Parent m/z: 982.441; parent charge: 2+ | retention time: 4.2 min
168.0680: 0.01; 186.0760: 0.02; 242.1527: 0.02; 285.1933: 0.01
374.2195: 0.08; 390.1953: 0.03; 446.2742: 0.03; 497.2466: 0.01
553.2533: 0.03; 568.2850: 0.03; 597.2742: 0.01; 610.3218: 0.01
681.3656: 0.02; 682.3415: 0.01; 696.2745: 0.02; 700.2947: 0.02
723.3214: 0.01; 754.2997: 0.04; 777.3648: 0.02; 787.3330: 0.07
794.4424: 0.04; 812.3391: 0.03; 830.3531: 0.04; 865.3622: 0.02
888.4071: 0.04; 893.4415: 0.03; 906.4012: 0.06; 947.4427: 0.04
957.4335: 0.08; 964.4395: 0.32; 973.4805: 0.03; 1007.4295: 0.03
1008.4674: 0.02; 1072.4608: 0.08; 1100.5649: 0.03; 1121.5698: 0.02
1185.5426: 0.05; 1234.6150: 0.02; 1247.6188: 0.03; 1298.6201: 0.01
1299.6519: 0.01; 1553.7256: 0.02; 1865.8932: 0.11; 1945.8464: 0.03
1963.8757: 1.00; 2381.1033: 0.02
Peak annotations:
- y4, 390.1953
- y5, 553.2533
- y6, 700.2947
- y7, 787.3330
- y9, 957.4335
- y10, 1072.4608
- y11, 1185.5426
- y12, 1298.6201
- b3, 242.1527
- b10, 1007.4295
- y15-H3PO4, 1553.7256
- y15-H3PO4 2+, 777.3648
- b8-H3PO4, 681.3656
- b9-H3PO4, 794.4424
- prec, 1963.8757
ID: LAGAAS[Phospho]DLLDGLSM[Oxidation]YGGEK
How sure: 0.99
Mods: phosphorylation on S6 and oxidation on M14; Formula: C80H131N20O33PS; Bond coverage: 9 of 18; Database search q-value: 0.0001

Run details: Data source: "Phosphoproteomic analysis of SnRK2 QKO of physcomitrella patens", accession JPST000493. The sample: organism: Physcomitrella patens. The sample was digested using trypsin. MS/MS acquired on TripleTOF 5600.